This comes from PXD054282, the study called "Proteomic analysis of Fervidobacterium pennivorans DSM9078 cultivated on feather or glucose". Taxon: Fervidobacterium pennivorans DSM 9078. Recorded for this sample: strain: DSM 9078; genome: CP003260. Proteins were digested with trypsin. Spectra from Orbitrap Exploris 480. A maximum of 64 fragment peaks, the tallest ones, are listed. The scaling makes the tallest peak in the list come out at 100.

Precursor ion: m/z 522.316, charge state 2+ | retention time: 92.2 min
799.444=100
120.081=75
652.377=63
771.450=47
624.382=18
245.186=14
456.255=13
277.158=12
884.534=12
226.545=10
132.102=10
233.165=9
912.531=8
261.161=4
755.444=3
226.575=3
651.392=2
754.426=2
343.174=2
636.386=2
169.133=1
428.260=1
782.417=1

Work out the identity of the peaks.
y1 +L = 132.102 | y2 +I = 245.186 | b3 +RGE = 343.174 | b4 +L = 456.255 | b5^2 +P = 277.158 | b6 +V = 652.377 | b7 +F = 799.444 | b8 +I = 912.531 | b7-17 = 782.417 | a4 = 428.260 | a6 = 624.382 | a7 = 771.450 | a8 = 884.534 | internal FI-28 = 233.165 | internal FI = 261.161 | imm F = 120.081

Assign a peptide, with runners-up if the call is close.
RGELPVFIL
ID confidence: very high

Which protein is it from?
ABC-type dipeptide transport system, periplasmic component (Ferpe_0761, H9UBI5), residues 490 to 498.

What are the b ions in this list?
b3, b4, b5, b6, b7 and b8.